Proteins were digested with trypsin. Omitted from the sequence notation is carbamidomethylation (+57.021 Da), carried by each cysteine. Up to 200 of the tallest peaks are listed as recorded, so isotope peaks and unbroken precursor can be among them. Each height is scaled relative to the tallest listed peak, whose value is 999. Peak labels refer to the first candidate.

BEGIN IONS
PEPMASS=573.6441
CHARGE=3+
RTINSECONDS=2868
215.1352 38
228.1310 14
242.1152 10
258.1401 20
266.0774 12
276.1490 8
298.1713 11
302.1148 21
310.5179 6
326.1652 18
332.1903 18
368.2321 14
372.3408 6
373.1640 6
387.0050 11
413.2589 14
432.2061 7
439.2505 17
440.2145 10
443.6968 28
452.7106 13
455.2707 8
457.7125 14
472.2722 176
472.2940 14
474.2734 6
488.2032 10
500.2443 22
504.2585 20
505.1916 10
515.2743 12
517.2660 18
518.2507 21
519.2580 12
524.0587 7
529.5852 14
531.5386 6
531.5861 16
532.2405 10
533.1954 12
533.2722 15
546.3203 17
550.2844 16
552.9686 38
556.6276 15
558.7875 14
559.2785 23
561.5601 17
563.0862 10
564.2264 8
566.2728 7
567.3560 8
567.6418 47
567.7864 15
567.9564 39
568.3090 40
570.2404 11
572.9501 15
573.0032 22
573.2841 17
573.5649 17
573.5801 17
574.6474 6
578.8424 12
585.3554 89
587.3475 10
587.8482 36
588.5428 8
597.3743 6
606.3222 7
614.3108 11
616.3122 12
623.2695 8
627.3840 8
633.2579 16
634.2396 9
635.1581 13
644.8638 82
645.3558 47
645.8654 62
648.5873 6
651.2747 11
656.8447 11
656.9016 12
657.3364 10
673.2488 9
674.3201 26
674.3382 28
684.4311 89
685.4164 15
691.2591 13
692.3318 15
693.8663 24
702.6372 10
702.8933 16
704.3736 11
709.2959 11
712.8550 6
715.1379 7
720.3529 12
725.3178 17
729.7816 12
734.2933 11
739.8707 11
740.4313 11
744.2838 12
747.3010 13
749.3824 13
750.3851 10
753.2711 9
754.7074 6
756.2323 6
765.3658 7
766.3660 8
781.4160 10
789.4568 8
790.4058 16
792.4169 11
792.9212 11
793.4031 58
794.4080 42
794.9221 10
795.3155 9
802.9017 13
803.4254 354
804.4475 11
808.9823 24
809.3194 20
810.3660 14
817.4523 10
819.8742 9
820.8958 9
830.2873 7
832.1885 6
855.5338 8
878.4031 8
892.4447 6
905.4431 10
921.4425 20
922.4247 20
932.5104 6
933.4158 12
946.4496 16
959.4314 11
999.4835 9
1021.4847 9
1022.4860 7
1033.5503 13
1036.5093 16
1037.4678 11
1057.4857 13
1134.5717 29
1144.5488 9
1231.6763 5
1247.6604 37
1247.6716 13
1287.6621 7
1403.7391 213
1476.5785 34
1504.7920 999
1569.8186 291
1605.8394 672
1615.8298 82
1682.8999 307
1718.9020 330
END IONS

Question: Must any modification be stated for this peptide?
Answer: No modifications to list.

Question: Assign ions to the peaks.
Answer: 276.1490 -> y2; 472.2722 -> y4; 585.3554 -> y5; 684.4311 -> y6; 587.3475 -> y10^2+; 644.8638 -> y11^2+; 1403.7391 -> y12; 1504.7920 -> y13; 1605.8394 -> y14; 803.4254 -> y14^2+; 215.1352 -> b2; 922.4247 -> b8; 518.2507 -> b9^2+; 1134.5717 -> b10; 567.7864 -> b10^2+; 1247.6604 -> b11; 258.1401 -> y2-18; 228.1310 -> y4-17^2+; 567.3560 -> y5-18; 578.8424 -> y10-17^2+; 693.8663 -> y12-17^2+; 794.9221 -> y14-17^2+; 298.1713 -> b3-18; 452.7106 -> b8-18^2+; 558.7875 -> b10-18^2+; 559.2785 -> b10-17^2+; 567.6418 -> p-18^3+; 439.2505 -> LPVE internal; 488.2032 -> TDDR internal

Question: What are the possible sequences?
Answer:
#1 LTTDDRYGIVLPVEK (very strong, 99%)

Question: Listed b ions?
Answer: b2, b8, b9, b10 and b11.

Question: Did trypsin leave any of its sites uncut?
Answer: It contains 1, located after R6.

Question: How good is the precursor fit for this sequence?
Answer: The calculated m/z comes out at 573.6490, for an error of -8.5 ppm.

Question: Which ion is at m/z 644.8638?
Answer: m/z 644.8638 is y11^2+: the last 11 residues (DRYGIVLPVEK), charge 2+.